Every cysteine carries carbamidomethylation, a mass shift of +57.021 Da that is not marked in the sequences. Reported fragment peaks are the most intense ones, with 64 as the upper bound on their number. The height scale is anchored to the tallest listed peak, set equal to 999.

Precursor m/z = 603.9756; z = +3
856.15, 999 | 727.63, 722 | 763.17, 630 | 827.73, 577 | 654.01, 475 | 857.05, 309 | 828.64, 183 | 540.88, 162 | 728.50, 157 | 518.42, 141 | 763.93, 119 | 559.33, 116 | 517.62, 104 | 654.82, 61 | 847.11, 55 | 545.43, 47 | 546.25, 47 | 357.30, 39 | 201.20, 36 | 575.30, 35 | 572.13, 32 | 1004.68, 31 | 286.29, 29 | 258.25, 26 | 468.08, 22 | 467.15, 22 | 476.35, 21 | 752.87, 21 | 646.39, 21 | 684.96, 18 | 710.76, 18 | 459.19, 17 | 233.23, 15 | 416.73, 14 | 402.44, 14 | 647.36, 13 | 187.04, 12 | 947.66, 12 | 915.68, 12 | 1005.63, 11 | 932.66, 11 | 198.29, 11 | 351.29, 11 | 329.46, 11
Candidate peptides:
1) VGEAFIIFATDEDARR 99%
Modifications: none
Formula: C80H124N22O26
Calculated mass: 1808.9057 Da
Mass error: -0.4 ppm
Explained intensity: 71%
Order taken from the database: F8-D11, D13-R16
Fragment annotation: a3 258.25 | b3 286.29 | b4 357.30 | a5 476.35 | y4 517.62 | y9++ 540.88 | y5 646.39 | y11++ 654.01 | y12++ 727.63 | y13++ 763.17 | y14++ 827.73 | y15-H2O++ 847.11 | y15++ 856.15

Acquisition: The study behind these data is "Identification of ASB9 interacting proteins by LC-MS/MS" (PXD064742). The sample was prepared from Mus musculus. Sample conditions: material: testis lysate; treatment: immunoprecipitation with anti-ASB9 antibody; extract: ASB9 immunoprecipitate, in-gel digest. Proteins were cut into peptides with trypsin. Recorded on LTQ Orbitrap Velos. Expect fragment mass errors of up to 0.5 m/z.